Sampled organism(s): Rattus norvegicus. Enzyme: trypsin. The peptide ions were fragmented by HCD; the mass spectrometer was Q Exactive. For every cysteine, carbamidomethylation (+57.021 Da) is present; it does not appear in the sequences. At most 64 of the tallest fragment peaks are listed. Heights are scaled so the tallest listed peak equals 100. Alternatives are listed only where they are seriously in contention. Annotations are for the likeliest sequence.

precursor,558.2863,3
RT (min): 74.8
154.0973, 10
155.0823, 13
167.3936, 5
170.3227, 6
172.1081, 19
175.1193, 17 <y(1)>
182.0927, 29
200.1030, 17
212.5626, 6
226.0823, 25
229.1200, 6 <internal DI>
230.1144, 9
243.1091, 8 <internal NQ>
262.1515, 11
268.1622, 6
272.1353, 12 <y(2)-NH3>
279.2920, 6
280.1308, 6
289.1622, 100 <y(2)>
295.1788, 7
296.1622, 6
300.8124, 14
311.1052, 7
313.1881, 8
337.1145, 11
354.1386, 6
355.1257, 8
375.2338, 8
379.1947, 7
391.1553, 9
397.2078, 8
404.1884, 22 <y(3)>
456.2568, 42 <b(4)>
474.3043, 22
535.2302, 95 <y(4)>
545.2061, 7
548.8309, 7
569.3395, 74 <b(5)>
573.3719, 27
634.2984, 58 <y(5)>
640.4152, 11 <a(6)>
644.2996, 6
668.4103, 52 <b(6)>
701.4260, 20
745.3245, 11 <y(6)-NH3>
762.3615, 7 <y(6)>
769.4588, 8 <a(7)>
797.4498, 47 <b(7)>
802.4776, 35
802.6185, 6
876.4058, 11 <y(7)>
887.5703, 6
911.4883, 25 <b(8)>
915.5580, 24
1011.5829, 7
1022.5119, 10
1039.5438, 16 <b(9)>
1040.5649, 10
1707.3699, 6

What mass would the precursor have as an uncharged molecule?
Result 1671.837 Da; calc: (m/z − 1.00728) × 3.

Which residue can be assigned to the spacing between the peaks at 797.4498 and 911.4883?
The step is 114.0385; asparagine (N) has residue mass 114.0429 and matches it.

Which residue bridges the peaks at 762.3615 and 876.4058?
Here the gap is 114.0443, a match for asparagine (N) with its residue mass of 114.0429.

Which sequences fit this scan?
1) IRADIVENQVMDNR, 99%
Likely co-fragmented peptide: QAITQVVISR (2+), giving 200.1030 b(2) | 262.1515 y(2) | 313.1881 b(3) | 375.2338 y(3) | 474.3043 y(4) | 573.3719 y(5) | 802.4776 y(7) | 915.5580 y(8)